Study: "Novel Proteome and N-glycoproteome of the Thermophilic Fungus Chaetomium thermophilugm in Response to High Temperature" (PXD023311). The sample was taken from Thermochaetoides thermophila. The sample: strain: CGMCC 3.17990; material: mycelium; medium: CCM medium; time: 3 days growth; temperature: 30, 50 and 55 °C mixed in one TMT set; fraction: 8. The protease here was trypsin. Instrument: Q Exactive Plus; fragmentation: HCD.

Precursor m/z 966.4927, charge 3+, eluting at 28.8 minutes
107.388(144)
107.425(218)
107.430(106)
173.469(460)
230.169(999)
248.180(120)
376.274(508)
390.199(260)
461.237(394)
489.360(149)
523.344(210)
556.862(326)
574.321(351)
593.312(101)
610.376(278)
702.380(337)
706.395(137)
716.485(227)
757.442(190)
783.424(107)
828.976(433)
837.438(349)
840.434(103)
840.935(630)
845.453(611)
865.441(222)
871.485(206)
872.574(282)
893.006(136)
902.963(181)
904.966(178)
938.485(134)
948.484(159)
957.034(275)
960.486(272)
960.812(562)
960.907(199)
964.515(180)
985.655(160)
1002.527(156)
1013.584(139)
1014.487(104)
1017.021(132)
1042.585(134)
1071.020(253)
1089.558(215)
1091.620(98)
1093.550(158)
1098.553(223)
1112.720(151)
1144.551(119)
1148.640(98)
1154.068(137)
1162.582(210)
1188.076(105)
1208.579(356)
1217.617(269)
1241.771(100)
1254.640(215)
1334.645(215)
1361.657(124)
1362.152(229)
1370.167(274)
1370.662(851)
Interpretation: (tmt)-C(cam)AIQYVEDK(tmt)DQSMNFSFK(tmt) (almost certain)
Modifications: a TMT 6/10/11-plex tag on the N-terminus, carbamidomethylation on C1, a TMT 6/10/11-plex tag on K9 and a TMT 6/10/11-plex tag on K18
Theoretical neutral mass: 2896.4708 Da
Bond coverage: 17 of 17
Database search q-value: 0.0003
Source protein: mRNA export factor GLE2 (GLE2, G0SEA3)
Order not shown by the fragments: none
Marked peaks: y1 376.274, y2 523.344, y3 610.376, y4 757.442, y5 871.485, y6 1002.527, y7 1089.558, y8 1217.617, y10^2+ 845.453, y11^2+ 902.963, y13^2+ 1017.021, y14^2+ 1098.553, y15^2+ 1162.582, y17^2+ 1254.640, b1 390.199, b2 461.237, b3 574.321, b4 702.380, b5 865.441, b6 964.515, b7 1093.550, b8 1208.579, b9^2+ 783.424, b10^2+ 840.935, b11^2+ 904.966, b12^2+ 948.484, b14^2+ 1071.020, b15^2+ 1144.551, b16^2+ 1188.076, y15-NH3^2+ 1154.068, parent-H2O^3+ 960.486, parent-NH3^3+ 960.812, tag ion 230.169